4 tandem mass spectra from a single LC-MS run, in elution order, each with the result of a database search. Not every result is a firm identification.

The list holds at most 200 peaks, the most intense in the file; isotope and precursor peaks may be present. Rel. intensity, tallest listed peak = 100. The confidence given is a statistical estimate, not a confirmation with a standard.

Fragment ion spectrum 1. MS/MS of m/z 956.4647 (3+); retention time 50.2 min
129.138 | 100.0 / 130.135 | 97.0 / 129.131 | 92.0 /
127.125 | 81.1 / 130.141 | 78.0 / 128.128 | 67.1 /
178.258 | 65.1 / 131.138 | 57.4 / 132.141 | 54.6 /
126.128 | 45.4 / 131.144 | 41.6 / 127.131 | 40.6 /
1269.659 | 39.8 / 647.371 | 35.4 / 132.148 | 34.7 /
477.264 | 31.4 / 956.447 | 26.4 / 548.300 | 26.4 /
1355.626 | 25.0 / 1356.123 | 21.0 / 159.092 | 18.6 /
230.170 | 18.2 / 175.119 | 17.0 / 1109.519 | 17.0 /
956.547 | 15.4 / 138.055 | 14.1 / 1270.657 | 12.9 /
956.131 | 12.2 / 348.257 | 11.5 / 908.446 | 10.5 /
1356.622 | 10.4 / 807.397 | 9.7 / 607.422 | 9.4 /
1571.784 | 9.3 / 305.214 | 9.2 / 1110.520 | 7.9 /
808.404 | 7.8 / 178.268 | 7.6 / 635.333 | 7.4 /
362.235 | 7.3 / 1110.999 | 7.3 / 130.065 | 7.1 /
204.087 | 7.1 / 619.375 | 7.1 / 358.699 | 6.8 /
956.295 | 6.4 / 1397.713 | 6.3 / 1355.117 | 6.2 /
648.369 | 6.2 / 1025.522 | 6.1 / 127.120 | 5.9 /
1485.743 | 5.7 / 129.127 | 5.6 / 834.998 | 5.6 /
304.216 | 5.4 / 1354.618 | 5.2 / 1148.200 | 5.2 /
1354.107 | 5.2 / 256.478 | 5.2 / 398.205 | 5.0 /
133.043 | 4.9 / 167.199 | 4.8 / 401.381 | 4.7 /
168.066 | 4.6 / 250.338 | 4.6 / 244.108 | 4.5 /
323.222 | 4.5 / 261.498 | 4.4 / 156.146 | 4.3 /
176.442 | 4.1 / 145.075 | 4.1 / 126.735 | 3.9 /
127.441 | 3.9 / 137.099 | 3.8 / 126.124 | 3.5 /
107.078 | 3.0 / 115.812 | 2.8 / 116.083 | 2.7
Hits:
  (tmtpro)-GDAVC(cam)TGSGWSSQPFC(cam)EEK(tmtpro)R as its M+1 isotope - 99%
Modified residues: a TMTpro tag on the N-terminus, carbamidomethylation on C5, carbamidomethylation on C16 and a TMTpro tag on K19
Calculated monoisotopic mass: 2865.3671 Da
Cleavages seen: 12 of 19
Order not shown by the fragments: G7-G9, P14-E18
Ions assigned: reporter at 126.124, reporter at 126.128, reporter at 127.120, reporter at 127.125, reporter at 127.131, reporter at 128.128, reporter at 129.127, reporter at 129.131, reporter at 129.138, reporter at 130.135, reporter at 130.141, reporter at 131.138, reporter at 131.144, reporter at 132.141, reporter at 132.148, imm(C(cam)) at 133.043, imm(W) at 159.092, y1 at 175.119, int(GW) at 244.108, y2²⁺ at 304.216, tag ion at 305.214, b1 at 362.235, b2 at 477.264, b3 at 548.300, y2 at 607.422, a4 at 619.375, y7²⁺ at 635.333, b4 at 647.371, b4 isotope at 648.369, b5 at 807.397, b5 isotope at 808.404, b6 at 908.446, parent³⁺ at 956.131, b9 at 1109.519, b9 isotope at 1110.520, y7 at 1269.659, y7 isotope at 1270.657, y8 at 1397.713, y10 at 1571.784

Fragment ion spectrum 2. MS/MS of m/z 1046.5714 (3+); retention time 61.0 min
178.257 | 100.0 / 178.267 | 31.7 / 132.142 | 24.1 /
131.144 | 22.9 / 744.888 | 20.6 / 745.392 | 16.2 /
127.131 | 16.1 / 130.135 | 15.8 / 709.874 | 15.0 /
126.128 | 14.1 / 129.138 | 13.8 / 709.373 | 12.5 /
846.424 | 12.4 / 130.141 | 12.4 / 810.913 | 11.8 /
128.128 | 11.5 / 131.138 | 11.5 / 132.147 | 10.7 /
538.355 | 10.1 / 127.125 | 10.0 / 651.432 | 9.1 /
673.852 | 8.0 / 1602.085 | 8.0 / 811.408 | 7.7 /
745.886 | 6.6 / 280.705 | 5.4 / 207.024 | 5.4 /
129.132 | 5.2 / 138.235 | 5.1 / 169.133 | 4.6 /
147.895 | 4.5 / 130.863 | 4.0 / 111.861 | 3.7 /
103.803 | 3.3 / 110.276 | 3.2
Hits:
  (tmtpro)-RQAEGLSENGAAMAVEPTQIQLSK(tmtpro) as its M+1 isotope - 60%
  none of these - 40%
Ions assigned: reporter at 126.128, reporter at 127.125, reporter at 127.131, reporter at 128.128, reporter at 129.132, reporter at 129.138, reporter at 130.135, reporter at 130.141, reporter at 131.138, reporter at 131.144, reporter at 132.142, reporter at 132.147, y2 at 538.355, y3 at 651.432, b10²⁺ at 673.852, b11²⁺ at 709.373, b11²⁺ isotope at 709.874, b12²⁺ at 744.888, b12²⁺ isotope at 745.392

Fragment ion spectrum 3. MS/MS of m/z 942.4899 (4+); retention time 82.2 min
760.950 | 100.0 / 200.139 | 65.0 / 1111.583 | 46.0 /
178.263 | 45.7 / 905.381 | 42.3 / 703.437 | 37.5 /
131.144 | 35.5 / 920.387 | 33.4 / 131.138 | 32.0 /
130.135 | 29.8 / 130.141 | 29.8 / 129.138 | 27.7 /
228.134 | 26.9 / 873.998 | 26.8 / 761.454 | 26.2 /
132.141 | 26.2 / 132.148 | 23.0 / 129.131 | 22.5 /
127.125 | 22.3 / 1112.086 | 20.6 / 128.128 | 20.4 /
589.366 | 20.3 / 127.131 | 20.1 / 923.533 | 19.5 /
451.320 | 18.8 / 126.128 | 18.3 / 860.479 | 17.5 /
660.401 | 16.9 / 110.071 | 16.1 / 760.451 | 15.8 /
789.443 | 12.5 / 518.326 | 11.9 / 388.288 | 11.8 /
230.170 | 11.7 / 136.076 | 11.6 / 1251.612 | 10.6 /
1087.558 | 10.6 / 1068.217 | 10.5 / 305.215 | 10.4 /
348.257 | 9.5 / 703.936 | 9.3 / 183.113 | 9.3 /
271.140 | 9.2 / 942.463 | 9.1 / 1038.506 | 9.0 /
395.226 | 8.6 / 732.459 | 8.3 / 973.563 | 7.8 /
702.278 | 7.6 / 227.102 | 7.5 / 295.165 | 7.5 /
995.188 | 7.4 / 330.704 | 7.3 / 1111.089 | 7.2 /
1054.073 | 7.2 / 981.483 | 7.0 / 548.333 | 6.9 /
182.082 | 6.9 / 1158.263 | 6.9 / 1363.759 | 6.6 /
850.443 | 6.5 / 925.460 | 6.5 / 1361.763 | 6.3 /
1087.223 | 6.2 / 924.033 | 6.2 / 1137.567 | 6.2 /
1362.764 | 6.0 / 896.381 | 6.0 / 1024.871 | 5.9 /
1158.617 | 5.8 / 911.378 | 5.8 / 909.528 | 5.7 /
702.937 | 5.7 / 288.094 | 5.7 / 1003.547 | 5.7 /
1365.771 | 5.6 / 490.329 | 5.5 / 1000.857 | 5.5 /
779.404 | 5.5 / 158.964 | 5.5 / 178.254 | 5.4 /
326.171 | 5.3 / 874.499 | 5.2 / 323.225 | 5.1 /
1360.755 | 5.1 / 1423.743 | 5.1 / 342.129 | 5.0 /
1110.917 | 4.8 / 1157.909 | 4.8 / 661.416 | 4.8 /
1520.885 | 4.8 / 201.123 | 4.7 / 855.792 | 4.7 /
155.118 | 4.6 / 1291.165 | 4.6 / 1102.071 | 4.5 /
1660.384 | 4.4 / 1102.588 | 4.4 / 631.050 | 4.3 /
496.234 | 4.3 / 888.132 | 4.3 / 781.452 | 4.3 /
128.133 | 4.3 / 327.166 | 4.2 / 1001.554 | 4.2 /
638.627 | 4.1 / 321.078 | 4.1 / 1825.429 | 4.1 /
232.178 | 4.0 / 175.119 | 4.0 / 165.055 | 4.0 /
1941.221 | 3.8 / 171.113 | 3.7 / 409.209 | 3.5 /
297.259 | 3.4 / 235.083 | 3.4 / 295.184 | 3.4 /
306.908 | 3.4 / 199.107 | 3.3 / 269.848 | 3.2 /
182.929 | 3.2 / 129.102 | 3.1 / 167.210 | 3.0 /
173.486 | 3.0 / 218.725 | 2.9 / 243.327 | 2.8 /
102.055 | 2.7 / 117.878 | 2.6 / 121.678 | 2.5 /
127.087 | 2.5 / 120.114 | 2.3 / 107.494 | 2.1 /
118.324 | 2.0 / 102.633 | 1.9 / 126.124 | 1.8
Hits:
  (tmtpro)-GGVAAEALK(tmtpro)DPEVC(cam)TDPTQLTTHAMGVNIY - 99%
Modified residues: a TMTpro tag on the N-terminus, a TMTpro tag on K9 and carbamidomethylation on C14
Calculated monoisotopic mass: 3765.9203 Da
Cleavages seen: 19 of 29
Specificity: one end was not made by the enzyme
Order not shown by the fragments: G1-V3, P11-E12, P17-H23, A24-M25
Ions assigned: imm(E) at 102.055, imm(H) at 110.071, reporter at 126.124, reporter at 126.128, reporter at 127.125, reporter at 127.131, reporter at 128.128, reporter at 128.133, reporter at 129.131, reporter at 129.138, reporter at 130.135, reporter at 130.141, reporter at 131.138, reporter at 131.144, reporter at 132.141, reporter at 132.148, imm(Y) at 136.076, int(VA) at 171.113, y1 at 182.082, int(PT) at 199.107, int(NI-CO) at 200.139, int(PE) at 227.102, int(NI) at 228.134, int(GVN) at 271.140, y2 at 295.165, tag ion at 305.215, int(PEV) at 326.171, int(PTQ) at 327.166, int(DPE) at 342.129, y3 at 409.209, a3 at 490.329, b3 at 518.326, int(K(tmtpro)D) at 548.333, b4 at 589.366, b5 at 660.401, int(LK(tmtpro)D) at 661.416, int(PEVC(cam)TD) at 702.278, b9²⁺ at 703.437, b9²⁺ isotope at 703.936, int(ALK(tmtpro)D) at 732.459, b10²⁺ at 760.950, b10²⁺ isotope at 761.454, b6 at 789.443, b7 at 860.479, b12²⁺ at 873.998, b12²⁺ isotope at 874.499, b13²⁺ at 923.533, b13²⁺ isotope at 924.033, b8 at 973.563, b23³⁺ at 1000.857, b14²⁺ at 1003.547, b15²⁺ at 1054.073, b25³⁺ at 1068.217, b26³⁺ at 1087.223, b26³⁺ isotope at 1087.558, b16-H2O²⁺ at 1102.588, b16²⁺ at 1111.583, b16²⁺ isotope at 1112.086, b28³⁺ at 1158.263, b22-NH3²⁺ at 1423.743, b10 at 1520.885

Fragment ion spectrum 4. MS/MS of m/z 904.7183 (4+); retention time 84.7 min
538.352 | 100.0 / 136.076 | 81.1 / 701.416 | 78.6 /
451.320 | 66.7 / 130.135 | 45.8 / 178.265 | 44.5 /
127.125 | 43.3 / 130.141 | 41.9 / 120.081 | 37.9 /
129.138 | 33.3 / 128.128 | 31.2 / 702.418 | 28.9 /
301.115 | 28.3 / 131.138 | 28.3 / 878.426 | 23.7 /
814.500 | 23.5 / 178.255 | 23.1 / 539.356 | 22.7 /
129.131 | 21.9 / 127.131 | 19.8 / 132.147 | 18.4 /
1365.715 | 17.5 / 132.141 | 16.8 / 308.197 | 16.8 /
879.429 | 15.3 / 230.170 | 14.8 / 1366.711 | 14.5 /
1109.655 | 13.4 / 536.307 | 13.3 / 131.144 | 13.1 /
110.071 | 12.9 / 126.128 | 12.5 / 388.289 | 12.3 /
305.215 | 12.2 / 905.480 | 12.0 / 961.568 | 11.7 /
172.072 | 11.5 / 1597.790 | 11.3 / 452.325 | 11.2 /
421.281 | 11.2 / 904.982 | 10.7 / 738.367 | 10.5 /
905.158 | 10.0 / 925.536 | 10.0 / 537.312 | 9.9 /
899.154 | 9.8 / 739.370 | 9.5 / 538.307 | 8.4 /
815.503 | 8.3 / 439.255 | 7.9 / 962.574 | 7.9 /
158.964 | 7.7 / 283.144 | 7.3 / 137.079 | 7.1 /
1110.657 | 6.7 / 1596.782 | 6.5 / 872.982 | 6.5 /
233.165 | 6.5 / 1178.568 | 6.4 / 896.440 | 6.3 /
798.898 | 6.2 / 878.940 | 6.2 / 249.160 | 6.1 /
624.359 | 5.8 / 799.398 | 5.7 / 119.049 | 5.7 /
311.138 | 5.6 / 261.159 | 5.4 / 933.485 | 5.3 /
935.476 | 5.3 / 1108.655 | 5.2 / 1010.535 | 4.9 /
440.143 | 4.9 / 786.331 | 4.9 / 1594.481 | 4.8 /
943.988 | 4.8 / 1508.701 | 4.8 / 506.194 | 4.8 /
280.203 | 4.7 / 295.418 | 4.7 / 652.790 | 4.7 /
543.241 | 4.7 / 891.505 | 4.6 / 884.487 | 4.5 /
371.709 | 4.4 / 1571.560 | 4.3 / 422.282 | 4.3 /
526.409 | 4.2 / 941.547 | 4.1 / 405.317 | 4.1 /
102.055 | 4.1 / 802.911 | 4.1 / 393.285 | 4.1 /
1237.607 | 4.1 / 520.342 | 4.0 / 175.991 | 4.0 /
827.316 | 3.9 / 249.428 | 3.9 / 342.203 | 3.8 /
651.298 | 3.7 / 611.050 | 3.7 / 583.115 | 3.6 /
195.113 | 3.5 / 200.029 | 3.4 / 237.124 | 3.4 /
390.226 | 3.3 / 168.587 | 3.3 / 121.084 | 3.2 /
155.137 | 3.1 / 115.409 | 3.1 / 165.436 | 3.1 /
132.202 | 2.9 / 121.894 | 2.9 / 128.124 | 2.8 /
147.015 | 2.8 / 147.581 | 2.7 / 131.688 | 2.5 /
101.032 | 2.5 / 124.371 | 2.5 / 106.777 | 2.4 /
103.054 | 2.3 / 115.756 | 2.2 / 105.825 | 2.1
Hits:
  NGELEQDYK(tmtpro)NTPPILDSDGTYFLYSK(tmtpro) - 90%
Modified residues: a TMTpro tag on K9 and a TMTpro tag on K26
Calculated monoisotopic mass: 3614.8278 Da
Cleavages seen: 10 of 25
Order not shown by the fragments: N1-G2, L4-E5, Q6-D7, Y8-T11, P12-Y21
Ions assigned: imm(E) at 102.055, imm(F) at 120.081, imm(F) isotope at 121.084, reporter at 126.128, reporter at 127.125, reporter at 127.131, reporter at 128.124, reporter at 128.128, reporter at 129.131, reporter at 129.138, reporter at 130.135, reporter at 130.141, reporter at 131.138, reporter at 131.144, reporter at 132.141, reporter at 132.147, imm(Y) at 136.076, imm(Y) isotope at 137.079, b2 at 172.072, int(PP) at 195.113, int(FL-CO) at 233.165, int(FL) at 261.159, int(YF-CO) at 283.144, b3 at 301.115, tag ion at 305.215, int(PPI) at 308.197, int(YF) at 311.138, y3-H2O²⁺ at 342.203, int(PPIL) at 421.281, int(PPIL) isotope at 422.282, int(PILD) at 439.255, y1 at 451.320, y1 isotope at 452.325, y2-H2O at 520.342, int(PPILD) at 536.307, int(PPILD) isotope at 537.312, y2 at 538.352, y2 isotope at 539.356, b5 at 543.241, y3 at 701.416, y3 isotope at 702.418, b7 at 786.331, b11²⁺ at 798.898, b11²⁺ isotope at 799.398, y4 at 814.500, y4 isotope at 815.503, y5 at 961.568, y5 isotope at 962.574, y15²⁺ at 1010.535, b20-H2O²⁺ at 1237.607, b11 at 1596.782, b11 isotope at 1597.790

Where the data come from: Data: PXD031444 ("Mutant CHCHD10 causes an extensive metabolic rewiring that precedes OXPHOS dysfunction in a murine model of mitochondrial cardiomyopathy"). In terms of species, the sample is from Mus musculus. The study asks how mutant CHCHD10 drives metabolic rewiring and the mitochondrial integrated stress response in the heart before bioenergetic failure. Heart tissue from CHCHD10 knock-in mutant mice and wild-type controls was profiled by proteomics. The sample: material: heart. Enzyme: trypsin. The spectra come from Orbitrap Fusion Lumos, and fragmentation was by HCD.